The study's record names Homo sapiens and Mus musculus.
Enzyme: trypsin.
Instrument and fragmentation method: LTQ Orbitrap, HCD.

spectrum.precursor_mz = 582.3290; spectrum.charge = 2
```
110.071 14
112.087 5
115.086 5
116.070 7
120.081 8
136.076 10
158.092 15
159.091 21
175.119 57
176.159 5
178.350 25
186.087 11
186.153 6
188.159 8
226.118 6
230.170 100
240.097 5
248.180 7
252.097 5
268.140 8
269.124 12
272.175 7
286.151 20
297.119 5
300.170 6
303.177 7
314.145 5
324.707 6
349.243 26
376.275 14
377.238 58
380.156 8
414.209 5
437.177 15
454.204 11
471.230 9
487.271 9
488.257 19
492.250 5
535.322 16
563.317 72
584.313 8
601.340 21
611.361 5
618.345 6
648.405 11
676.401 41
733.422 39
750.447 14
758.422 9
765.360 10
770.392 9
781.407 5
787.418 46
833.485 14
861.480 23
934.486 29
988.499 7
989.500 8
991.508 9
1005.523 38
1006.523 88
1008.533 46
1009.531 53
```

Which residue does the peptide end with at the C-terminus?
Arginine, i.e. R.

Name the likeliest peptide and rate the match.
1) [+229.1629]-FWLGQQR (99%)

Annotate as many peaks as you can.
[(112.09, "imm. R-NH3"), (120.08, "imm. F"), (158.09, "y1-NH3"), (159.09, "imm. W"), (175.12, "y1"), (186.09, "internal GQ"), (230.17, "cleaved tag"), (272.18, "internal WL-CO"), (286.15, "y2-NH3"), (300.17, "internal WL"), (303.18, "y2"), (314.15, "internal GQQ"), (349.24, "a1"), (377.24, "b1"), (414.21, "y3-NH3"), (471.23, "y4-NH3"), (488.26, "y4"), (535.32, "a2"), (563.32, "b2"), (584.31, "y5-NH3"), (601.34, "y5"), (648.41, "a3"), (676.40, "b3"), (733.42, "b4"), (770.39, "y6-NH3"), (787.42, "y6"), (833.49, "a5"), (861.48, "b5")]

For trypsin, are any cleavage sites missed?
No missed cleavages.

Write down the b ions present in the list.
b1, b2, b3, b4 and b5.